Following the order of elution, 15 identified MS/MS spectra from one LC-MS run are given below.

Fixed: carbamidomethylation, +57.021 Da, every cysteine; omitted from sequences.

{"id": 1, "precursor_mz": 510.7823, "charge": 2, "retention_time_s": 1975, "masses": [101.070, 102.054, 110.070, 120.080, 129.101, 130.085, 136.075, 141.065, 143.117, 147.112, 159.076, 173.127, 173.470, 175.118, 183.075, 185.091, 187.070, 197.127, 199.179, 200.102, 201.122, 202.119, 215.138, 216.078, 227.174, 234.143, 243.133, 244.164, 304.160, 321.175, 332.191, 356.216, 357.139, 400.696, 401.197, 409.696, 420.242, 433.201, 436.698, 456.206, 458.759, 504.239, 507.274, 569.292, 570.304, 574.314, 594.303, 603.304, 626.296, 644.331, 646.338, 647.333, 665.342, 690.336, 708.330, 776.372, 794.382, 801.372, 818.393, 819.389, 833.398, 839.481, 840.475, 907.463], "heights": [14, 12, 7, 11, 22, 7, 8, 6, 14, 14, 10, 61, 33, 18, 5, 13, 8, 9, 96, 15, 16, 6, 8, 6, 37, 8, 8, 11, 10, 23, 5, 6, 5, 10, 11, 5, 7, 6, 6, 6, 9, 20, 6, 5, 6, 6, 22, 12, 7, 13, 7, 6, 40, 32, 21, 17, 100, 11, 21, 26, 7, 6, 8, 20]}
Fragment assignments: 147.11: y1+ +K, 234.14: y2+ +S, 321.18: y3+ +S, 420.24: y4+ +V, 507.27: y5+ +S, 594.30: y6+ +S, 665.34: y7+ +A, 794.38: y8+ +E, 907.46: y9+ +L, 227.17: b2+ +LL, 356.22: b3+ +E, 129.10: y1-H2O+, 130.09: y1-NH3+, 647.33: y7-H2O+, 776.37: y8-H2O+, 199.18: a2+, 141.07: int. AS-H2O, 159.08: int. AS, 215.14: int. LE-CO, 243.13: int. LE, 401.20: int. LEAS, 102.05: imm E
Proposed peptide: LLEASSVSSK
Confidence: 99%
Elemental formula: C43H77N11O17 | Monoisotopic mass: 1019.5499 Da | Precursor mass error: +0.2 ppm
Likely co-fragmented peptide: SLQSVAEER/2 at m/z 509.76, with 175.12: y1+, 201.12: b2+, 304.16: y2+, 433.20: y3+, 504.24: y4+, 603.30: y5+, 690.34: y6+, 818.39: y7+

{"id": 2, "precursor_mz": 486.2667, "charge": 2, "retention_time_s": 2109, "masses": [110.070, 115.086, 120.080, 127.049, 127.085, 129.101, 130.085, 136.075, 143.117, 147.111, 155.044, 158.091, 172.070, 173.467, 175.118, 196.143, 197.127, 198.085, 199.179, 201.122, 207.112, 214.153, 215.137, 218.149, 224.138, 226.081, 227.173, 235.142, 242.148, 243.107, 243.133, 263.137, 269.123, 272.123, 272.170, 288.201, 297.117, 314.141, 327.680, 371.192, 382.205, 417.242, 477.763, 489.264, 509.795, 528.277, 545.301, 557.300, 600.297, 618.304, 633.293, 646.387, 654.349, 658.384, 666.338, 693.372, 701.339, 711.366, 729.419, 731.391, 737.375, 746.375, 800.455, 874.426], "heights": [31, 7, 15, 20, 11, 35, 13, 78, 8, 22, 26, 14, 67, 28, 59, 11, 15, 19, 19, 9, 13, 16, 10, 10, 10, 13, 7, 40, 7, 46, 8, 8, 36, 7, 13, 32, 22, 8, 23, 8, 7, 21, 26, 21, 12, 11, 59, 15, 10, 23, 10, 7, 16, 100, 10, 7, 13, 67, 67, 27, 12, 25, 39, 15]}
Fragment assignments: 175.12: y1+ +R, 288.20: y2+ +I, 417.24: y3+ +E, 545.30: y4+ +Q, 658.38: y5+ +L, 729.42: y6+ +A, 800.46: y7+ +A, 172.07: b2+ +GN, 243.11: b3+ +A, 314.14: b4+ +A, 158.09: y1-NH3+, 528.28: y4-NH3+, 155.04: b2-NH3+, 226.08: b3-NH3+, 297.12: b4-NH3+, 214.15: int. LQ-CO, 215.14: int. EI-CO, 242.15: int. LQ, 243.13: int. EI, 371.19: int. LQE
Proposed peptide: GNAALQEIR
Confidence: 99%
Elemental formula: C40H70N14O14 | Monoisotopic mass: 970.5196 Da | Precursor mass error: -0.8 ppm

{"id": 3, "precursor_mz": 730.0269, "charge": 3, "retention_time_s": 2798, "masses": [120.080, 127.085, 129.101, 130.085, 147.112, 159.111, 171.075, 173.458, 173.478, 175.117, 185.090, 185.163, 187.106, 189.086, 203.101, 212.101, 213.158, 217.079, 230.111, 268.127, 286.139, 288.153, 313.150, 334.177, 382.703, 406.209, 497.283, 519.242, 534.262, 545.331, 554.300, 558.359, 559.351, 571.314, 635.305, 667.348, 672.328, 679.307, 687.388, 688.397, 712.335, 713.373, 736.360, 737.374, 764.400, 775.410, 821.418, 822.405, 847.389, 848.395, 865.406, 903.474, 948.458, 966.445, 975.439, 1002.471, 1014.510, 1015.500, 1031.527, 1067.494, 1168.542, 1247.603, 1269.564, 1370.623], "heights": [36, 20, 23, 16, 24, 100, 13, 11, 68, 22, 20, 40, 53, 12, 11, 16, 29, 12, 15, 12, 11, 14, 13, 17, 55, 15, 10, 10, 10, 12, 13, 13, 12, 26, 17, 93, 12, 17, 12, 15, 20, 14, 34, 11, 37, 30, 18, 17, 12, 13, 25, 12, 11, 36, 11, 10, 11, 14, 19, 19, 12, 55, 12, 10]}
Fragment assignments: 147.11: y1+ +K, 406.21: y3+ +MQ, 534.26: y4+ +Q, 736.36: y6+ +TT, 865.41: y7+ +E, 966.45: y8+ +T, 1067.49: y9+ +T, 1168.54: y10+ +T, 1370.62: y12+ +TT, 187.11: b2+ +SV, 288.15: b3+ +T, 129.10: y1-H2O+, 130.09: y1-NH3+, 847.39: y7-H2O+, 848.40: y15-NH3++, 159.11: a2+
Proposed peptide: SVTSTQTITTTTTETTQMQK
Confidence: 99%
Elemental formula: C88H154N24O38S | Monoisotopic mass: 2187.0577 Da | Precursor mass error: +0.6 ppm

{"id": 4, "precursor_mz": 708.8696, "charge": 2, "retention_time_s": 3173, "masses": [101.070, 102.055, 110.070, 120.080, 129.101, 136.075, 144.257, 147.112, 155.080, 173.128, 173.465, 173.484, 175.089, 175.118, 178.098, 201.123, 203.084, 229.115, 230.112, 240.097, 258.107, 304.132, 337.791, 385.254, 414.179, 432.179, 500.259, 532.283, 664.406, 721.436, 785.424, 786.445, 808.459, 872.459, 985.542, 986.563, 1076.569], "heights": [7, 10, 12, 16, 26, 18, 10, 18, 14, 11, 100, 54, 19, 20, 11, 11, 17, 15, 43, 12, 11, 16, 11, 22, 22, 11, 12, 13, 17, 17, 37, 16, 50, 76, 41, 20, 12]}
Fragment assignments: 175.12: y1+ +R, 385.25: y3+ +PI, 532.28: y4+ +M[Oxidation], 785.42: y7+ +GPV, 872.46: y8+ +S, 985.54: y9+ +L, 203.08: b2+ +MA, 304.13: b3+ +T, 664.41: y6-CH4SO+, 808.46: y8-CH4SO+, 414.18: b4-H2O+, 175.09: a2+, 101.07: imm Q
Proposed peptide: MATQLSGPVM[Oxidation]PIR
Confidence: 99%
Elemental formula: C60H105N17O18S2 | Monoisotopic mass: 1415.7265 Da | Precursor mass error: -1.3 ppm

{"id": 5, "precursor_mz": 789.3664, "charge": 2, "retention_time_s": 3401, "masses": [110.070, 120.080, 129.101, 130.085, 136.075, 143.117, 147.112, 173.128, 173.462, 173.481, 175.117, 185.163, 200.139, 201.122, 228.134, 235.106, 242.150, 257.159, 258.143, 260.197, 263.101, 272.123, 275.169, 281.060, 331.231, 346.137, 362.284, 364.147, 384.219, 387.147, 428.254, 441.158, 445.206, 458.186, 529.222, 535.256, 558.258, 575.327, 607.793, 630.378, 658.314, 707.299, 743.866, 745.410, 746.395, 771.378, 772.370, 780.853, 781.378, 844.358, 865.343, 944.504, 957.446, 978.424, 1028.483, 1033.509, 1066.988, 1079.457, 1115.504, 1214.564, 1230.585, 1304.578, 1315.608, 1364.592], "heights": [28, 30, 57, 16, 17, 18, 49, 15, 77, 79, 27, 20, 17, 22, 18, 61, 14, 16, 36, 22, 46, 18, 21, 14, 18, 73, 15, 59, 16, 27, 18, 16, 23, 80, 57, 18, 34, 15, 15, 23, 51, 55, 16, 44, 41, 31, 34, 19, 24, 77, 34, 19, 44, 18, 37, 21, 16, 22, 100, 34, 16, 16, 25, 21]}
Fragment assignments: 147.11: y1+ +K, 275.17: y2+ +Q, 535.26: y4+ +ME, 707.30: y6+ +GD, 844.36: y7+ +H, 957.45: y8+ +L, 1028.48: y9+ +A, 1115.50: y10+ +S, 558.26: y10++, 1214.56: y11+ +V, 607.79: y11++, 1315.61: y12+ +T, 658.31: y12++, 263.10: b2+ +DF, 364.15: b3+ +T, 129.10: y1-H2O+, 130.09: y1-NH3+, 257.16: y2-H2O+, 258.14: y2-NH3+, 346.14: b3-H2O+, 445.21: b4-H2O+, 235.11: a2+, 780.85: p-NH3++, 173.13: int. TV-CO, 201.12: int. TV, 110.07: imm H, 120.08: imm F
Proposed peptide: DFTVSALHGDMEQK
Confidence: 99%
Elemental formula: C67H104N18O24S | Monoisotopic mass: 1576.7192 Da | Precursor mass error: -0.6 ppm

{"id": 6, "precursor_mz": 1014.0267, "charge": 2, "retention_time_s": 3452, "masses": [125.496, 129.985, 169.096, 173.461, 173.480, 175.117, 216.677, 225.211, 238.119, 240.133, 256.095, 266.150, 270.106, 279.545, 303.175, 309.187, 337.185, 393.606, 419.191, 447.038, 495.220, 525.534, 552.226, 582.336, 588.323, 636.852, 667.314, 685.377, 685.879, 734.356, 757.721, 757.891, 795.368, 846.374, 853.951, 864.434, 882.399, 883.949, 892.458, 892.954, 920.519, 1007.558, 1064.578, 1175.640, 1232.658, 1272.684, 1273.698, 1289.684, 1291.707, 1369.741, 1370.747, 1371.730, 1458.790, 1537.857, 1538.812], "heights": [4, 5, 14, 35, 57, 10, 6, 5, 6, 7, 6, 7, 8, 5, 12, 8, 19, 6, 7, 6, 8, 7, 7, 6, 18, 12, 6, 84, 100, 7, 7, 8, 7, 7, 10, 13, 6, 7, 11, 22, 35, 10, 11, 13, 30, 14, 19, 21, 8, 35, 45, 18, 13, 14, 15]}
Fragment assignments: 175.12: y1+ +R, 303.18: y3+ +GA, 920.52: y10+, 1007.56: y11+ +S, 1064.58: y12+ +G, 1232.66: y14+ +PA, 1289.68: y15+ +G, 757.89: y18++ +GPA, 892.46: y21++ +GPD, 667.31: b8+, 795.37: b10+ +AG, 1272.68: y15-NH3+, 883.95: y21-NH3++, 495.22: b6-H2O+, 552.23: b7-H2O+, 270.11: int. GPD, 892.95: y21++ isotope, 1273.70: y15-NH3+ isotope
Proposed peptide: GSVGPDGPAGPAGSPGPPGVIGAR
Confidence: 90%
Elemental formula: C87H139N27O29 | Monoisotopic mass: 2026.0232 Da | Precursor mass error: +7.7 ppm

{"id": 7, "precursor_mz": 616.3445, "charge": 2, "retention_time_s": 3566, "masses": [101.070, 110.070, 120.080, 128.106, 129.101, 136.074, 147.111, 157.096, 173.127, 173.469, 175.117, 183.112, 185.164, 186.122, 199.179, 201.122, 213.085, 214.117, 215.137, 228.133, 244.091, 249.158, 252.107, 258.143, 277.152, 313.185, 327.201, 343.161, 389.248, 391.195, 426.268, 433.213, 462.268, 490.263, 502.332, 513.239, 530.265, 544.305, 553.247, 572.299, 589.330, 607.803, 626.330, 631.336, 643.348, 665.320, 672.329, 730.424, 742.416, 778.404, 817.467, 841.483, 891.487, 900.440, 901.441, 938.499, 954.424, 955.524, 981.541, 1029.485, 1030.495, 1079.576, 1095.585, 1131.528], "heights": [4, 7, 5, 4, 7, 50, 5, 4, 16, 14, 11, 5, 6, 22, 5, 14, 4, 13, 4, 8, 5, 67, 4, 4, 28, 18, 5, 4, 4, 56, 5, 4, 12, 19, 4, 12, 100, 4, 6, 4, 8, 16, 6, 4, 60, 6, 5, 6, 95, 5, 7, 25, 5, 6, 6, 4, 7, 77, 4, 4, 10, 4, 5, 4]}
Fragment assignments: 175.12: y1+ +R, 433.21: y4+ +GSN, 530.27: y5+ +P, 643.35: y6+ +I, 742.42: y7+ +V, 841.48: y8+ +V, 955.52: y9+ +N, 277.15: b2+ +YI, 391.20: b3+ +N, 490.26: b4+ +V, 589.33: b5+ +V, 513.24: y5-NH3+, 938.50: y9-NH3+, 572.30: b5-NH3+, 249.16: a2+, 462.27: a4+, 186.12: int. NV-CO, 214.12: int. NV, 228.13: int. IN, 313.19: int. NVV, 327.20: int. INV, 426.27: int. INVV, 136.07: imm Y
Proposed peptide: YINVVIPGSNR
Confidence: 99%
Elemental formula: C55H90N16O16 | Monoisotopic mass: 1230.6721 Da | Precursor mass error: +1.9 ppm
Likely co-fragmented peptide: ENVLIGEGAGFK/2 at m/z 617.33, with 147.11: y1+, 244.09: b2+, 343.16: b3+, 665.32: y7+, 778.40: y8+, 891.49: y9+

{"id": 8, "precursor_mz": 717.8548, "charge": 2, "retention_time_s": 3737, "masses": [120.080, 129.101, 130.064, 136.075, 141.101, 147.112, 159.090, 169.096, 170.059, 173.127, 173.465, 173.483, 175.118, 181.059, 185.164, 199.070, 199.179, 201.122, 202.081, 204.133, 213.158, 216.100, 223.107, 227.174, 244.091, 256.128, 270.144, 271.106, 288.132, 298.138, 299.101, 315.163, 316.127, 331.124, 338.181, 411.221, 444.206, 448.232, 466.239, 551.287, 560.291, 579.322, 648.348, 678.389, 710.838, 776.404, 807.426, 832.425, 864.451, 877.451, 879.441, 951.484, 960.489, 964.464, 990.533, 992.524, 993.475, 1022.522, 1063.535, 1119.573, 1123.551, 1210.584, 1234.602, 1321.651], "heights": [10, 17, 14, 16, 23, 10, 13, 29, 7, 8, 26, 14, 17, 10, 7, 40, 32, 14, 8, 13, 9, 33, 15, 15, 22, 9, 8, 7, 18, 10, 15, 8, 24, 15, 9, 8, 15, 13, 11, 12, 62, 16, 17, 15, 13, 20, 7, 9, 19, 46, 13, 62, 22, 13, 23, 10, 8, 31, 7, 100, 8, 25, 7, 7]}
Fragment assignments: 175.12: y1+ +R, 338.18: y2+ +Y, 466.24: y3+ +Q, 579.32: y4+ +L, 678.39: y5+ +V, 807.43: y6+ +E, 864.45: y7+ +G, 951.48: y8+ +S, 1022.52: y9+ +A, 1119.57: y10+ +P, 560.29: y10++, 316.13: b2+ +WE, 551.29: y10-H2O++, 288.13: a2+, 256.13: int. PAS, 298.14: int. EPA, 136.08: imm Y, 159.09: imm W
Proposed peptide: WEPASGEVLQYR
Confidence: 99%
Elemental formula: C65H95N17O20 | Monoisotopic mass: 1433.6939 Da | Precursor mass error: +0.8 ppm

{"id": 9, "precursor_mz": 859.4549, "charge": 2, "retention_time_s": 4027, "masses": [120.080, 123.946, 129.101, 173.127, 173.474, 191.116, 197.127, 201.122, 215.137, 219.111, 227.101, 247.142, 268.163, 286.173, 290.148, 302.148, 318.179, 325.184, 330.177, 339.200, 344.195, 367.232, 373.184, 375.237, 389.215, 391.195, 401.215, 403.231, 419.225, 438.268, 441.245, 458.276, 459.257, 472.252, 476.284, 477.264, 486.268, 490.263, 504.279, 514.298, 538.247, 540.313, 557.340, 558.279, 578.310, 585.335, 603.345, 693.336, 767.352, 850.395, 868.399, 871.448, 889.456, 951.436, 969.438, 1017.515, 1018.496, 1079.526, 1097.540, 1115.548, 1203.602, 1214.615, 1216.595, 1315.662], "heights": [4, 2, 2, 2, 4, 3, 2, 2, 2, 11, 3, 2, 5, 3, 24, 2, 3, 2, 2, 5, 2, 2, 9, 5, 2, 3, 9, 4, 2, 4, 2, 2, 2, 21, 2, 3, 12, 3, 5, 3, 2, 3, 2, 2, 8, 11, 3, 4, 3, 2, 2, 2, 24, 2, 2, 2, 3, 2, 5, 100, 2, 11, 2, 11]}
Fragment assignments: 477.26: y4+, 578.31: y5+ +T, 693.34: y6+ +D, 889.46: y8+ +PV, 1018.50: y9+ +E, 1115.55: y10+ +P, 558.28: y10++, 1214.62: y11+ +V, 1315.66: y12+ +T, 219.11: b2+ +FA, 290.15: b3+ +A, 403.23: b4+ +L, 504.28: b5+ +T, 603.35: b6+ +V, 129.10: y1-H2O+, 459.26: y4-H2O+, 871.45: y8-H2O+, 1097.54: y10-H2O+, 486.27: b5-H2O+, 585.34: b6-H2O+, 191.12: a2+, 375.24: a4+, 476.28: a5+, 173.13: int. TV-CO, 197.13: int. VP, 201.12: int. TV, 215.14: int. LT, 227.10: int. PE, 268.16: int. ALT-H2O, 286.17: int. ALT, 538.25: int. PEPVD, 120.08: imm F
Proposed peptide: FAALTVPEPVDTQTTK
Confidence: 99%
Elemental formula: C77H124N18O26 | Monoisotopic mass: 1716.8934 Da | Precursor mass error: +1.1 ppm

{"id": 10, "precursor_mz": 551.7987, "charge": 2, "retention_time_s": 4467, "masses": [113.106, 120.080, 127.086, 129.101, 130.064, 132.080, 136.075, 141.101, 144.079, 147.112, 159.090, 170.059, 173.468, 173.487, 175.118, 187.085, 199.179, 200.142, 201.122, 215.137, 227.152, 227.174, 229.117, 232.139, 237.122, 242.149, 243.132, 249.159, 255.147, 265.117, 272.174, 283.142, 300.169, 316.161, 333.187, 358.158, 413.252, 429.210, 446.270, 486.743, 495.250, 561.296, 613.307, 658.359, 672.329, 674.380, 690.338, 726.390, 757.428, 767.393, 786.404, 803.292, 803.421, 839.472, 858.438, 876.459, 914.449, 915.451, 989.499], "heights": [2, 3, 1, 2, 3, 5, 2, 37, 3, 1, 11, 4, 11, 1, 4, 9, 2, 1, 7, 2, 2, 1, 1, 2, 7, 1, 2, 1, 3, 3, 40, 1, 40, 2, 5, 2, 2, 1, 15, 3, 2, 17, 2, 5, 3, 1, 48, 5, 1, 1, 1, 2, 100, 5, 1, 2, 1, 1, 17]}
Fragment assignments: 175.12: y1+ +R, 232.14: y2+ +G, 333.19: y3+ +T, 446.27: y4+ +I, 561.30: y5+ +D, 690.34: y6+ +E, 803.42: y7+ +I, 989.50: y8+ +W, 495.25: y8++, 300.17: b2+ +IW, 413.25: b3+ +I, 316.16: y3-NH3+, 672.33: y6-H2O+, 486.74: y8-NH3++, 272.17: a2+, 201.12: int. DI-CO, 215.14: int. IT, 229.12: int. DI, 243.13: int. IE, 358.16: int. IED, 429.21: int. WIE, 159.09: imm W
Proposed peptide: IWIEDITGR
Confidence: 99%
Elemental formula: C50H79N13O15 | Monoisotopic mass: 1101.5819 Da | Precursor mass error: +0.9 ppm

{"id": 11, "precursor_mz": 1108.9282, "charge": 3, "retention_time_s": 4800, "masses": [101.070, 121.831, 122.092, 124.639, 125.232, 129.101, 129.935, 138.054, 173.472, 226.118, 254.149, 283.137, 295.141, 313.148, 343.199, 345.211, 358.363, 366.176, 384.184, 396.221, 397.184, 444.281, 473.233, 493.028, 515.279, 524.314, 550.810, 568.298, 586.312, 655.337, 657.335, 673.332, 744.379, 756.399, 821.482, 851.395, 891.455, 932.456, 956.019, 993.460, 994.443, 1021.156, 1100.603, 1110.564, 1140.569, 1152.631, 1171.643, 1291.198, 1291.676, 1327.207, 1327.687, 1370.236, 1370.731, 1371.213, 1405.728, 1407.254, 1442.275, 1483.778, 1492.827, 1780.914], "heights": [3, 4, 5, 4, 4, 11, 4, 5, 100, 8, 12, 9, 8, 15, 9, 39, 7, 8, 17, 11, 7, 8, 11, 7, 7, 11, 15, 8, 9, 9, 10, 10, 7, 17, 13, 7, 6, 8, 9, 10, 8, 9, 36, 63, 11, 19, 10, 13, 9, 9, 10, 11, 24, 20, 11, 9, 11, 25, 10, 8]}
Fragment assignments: 345.21: y3+ +PTK, 444.28: y4+ +V, 1100.60: y10+, 550.81: y10++, 1171.64: y11+ +A, 1483.78: y14+ +PSQ, 1152.63: y22++, 1291.20: y24++ +YN, 1370.24: y26++ +SA, 343.20: b4+, 515.28: b6+ +TA, 586.31: b7+ +A, 744.38: b9+ +SA, 1405.73: b28++, 129.10: y1-H2O+, 254.15: b3-H2O+, 568.30: b7-H2O+, 655.34: b8-H2O+, 283.14: int. PQG, 295.14: int. PSQ-H2O, 313.15: int. PSQ, 384.18: int. PSQA, 396.22: int. PQGL, 397.18: int. APPM, 524.31: int. PQGLK, 657.34: int. PPMIFA, 101.07: imm Q, 1370.73: y26++ isotope
Proposed peptide: LTGATAASAYNPQGLKPTVPSQAPPMIFAVPTK
Confidence: 90%
Elemental formula: C151H242N38O44S | Monoisotopic mass: 3323.7588 Da | Precursor mass error: +1.2 ppm

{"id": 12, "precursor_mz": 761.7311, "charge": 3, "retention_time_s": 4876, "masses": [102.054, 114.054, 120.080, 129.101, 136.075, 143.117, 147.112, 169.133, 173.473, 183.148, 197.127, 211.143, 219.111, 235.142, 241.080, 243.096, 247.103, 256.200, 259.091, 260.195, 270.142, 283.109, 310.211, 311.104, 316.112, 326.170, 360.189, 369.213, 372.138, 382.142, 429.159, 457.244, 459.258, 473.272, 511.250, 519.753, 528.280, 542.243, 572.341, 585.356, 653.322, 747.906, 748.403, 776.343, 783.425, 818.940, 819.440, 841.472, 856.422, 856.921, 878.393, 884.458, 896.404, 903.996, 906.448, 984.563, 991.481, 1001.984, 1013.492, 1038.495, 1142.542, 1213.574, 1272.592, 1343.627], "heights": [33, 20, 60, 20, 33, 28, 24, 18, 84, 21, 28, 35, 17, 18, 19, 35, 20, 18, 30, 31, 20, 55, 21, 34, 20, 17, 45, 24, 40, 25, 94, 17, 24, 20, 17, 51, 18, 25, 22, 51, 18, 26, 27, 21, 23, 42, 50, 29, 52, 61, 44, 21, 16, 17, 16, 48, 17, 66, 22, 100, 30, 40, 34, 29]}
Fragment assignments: 147.11: y1+ +K, 1038.50: y9+, 519.75: y9++, 1272.59: y11+ +SF, 1343.63: y12+ +A, 856.42: y16++, 211.14: b2+ +LP, 310.21: b3+ +V, 473.27: b4+ +Y, 572.34: b5+ +V, 841.47: b8+ +PTA, 129.10: y1-H2O+, 183.15: a2+, 270.14: int. PTA, 360.19: int. PVY, 369.21: int. VPTA, 459.26: int. PVYV, 102.05: imm E, 120.08: imm F, 136.08: imm Y, 856.92: y16++ isotope
Proposed peptide: LPVYVPTAVASFPNEVMHSPK
Confidence: 90%
Elemental formula: C106H163N25O29S | Monoisotopic mass: 2282.1769 Da | Precursor mass error: -2.4 ppm

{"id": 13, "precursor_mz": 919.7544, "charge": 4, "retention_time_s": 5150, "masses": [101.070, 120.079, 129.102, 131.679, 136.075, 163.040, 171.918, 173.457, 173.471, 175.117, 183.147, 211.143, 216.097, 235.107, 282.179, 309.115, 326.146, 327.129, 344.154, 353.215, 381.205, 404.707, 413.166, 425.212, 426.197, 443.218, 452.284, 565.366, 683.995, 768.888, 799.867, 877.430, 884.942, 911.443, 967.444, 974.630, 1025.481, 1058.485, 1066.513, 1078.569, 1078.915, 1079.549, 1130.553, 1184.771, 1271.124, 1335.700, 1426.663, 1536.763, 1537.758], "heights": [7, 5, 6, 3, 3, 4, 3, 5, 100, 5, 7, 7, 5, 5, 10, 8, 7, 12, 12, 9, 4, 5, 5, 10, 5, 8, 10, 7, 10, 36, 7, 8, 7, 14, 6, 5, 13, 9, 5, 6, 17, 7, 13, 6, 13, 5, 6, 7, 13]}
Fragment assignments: 175.12: y1+ +R, 967.44: y9+, 1066.51: y10+ +V, 1536.76: y14+, 768.89: y14++, 1025.48: y19++, 684.00: y19+++, 1130.55: y21++ +PL, 1271.12: y24++ +PLA, 1078.57: y31+++, 216.10: b2+ +QS, 344.15: b3+ +Q, 443.22: b4+ +V, 1078.92: b31+++, 326.15: b3-H2O+, 327.13: b3-NH3+, 425.21: b4-H2O+, 426.20: b4-NH3+, 101.07: a1+, 282.18: int. PLA, 353.22: int. PLAA, 452.28: int. PLAAV, 565.37: int. PLAAVI, 136.08: imm Y, 1537.76: y14+ isotope
Proposed peptide: QSQVPLAAVIKPLAPLPADETPPYLVDHGESGPIR
Confidence: 90%
Elemental formula: C167H267N43O50 | Monoisotopic mass: 3674.9672 Da | Precursor mass error: +5.8 ppm

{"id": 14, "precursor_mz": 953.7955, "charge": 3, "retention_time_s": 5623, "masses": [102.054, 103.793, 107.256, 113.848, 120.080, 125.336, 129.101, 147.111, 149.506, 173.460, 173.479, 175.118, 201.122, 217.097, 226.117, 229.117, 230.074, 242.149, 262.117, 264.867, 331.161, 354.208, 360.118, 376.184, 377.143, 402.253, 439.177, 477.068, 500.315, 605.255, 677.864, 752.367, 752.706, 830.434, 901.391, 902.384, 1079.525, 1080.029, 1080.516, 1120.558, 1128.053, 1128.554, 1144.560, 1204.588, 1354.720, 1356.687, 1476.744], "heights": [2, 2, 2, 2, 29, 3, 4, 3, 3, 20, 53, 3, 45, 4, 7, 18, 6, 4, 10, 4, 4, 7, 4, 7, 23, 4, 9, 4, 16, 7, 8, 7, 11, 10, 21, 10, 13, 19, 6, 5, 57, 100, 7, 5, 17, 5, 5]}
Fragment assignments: 147.11: y1+ +K, 500.32: y4+ +PQK, 830.43: y7+ +NSE, 1354.72: y12+, 677.86: y12++, 1079.53: y19++, 1128.05: y20++ +P, 229.12: b2+ +DI, 376.18: b3+ +F, 605.26: b5+ +ND, 129.10: y1-H2O+, 242.15: y4-NH3++, 201.12: a2+, 354.21: int. PQK, 377.14: int. FND, 439.18: int. DPPE, 102.05: imm E, 120.08: imm F, 1080.03: y19++ isotope, 1128.55: y20++ isotope
Proposed peptide: DIFNDPPEDIFSDPLSNINSEPQKK
Confidence: 90%
Elemental formula: C126H191N31O45 | Monoisotopic mass: 2858.3610 Da | Precursor mass error: +1.3 ppm

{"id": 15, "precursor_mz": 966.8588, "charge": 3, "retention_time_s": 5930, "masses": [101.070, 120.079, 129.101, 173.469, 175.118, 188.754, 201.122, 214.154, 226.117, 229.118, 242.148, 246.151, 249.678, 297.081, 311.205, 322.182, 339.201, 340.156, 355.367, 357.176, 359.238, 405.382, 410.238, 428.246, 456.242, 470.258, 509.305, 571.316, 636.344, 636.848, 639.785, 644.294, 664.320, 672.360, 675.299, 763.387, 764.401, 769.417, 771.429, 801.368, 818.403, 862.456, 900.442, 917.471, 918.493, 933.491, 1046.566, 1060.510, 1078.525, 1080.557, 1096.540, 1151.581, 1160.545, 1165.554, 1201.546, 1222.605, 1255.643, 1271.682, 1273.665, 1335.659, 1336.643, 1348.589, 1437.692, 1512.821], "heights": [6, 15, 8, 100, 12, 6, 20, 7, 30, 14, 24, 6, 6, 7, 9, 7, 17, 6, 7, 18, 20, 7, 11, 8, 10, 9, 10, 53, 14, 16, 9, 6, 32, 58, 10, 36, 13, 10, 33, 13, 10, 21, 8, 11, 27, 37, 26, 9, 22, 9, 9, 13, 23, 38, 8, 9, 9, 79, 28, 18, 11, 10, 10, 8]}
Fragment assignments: 664.32: y7+, 763.39: y8+ +V, 862.46: y9+ +V, 933.49: y10+ +A, 1046.57: y11+ +I, 1271.68: y13+ +PQ, 636.34: y13++, 1512.82: y15+ +QL, 242.15: b2+ +LQ, 357.18: b3+ +D, 456.24: b4+ +V, 818.40: b7+ +FNT, 917.47: b8+ +V, 1160.55: b11+ +GAD, 129.10: y1-H2O+, 918.49: y18-H2O++, 801.37: b7-NH3+, 900.44: b8-NH3+, 214.15: a2+, 428.25: a4+, 339.20: int. QLP, 410.24: int. PQIA, 470.26: int. DIIQ, 509.31: int. PQIAV, 101.07: imm Q, 120.08: imm F, 636.85: y13++ isotope
Proposed peptide: LQDVFNTVGADIIQLPQIAVVGTQSSGK
Confidence: 99%
Elemental formula: C128H212N34O42 | Monoisotopic mass: 2897.5498 Da | Precursor mass error: +1.6 ppm

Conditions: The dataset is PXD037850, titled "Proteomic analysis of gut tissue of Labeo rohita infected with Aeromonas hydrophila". The analysed material came from Labeo rohita. The sample: material: intestine tissue; treatment: vehicle (PBS injection); time: 48 hours post infection. Enzyme: trypsin. Recorded with HCD fragmentation (instrument: Orbitrap Fusion).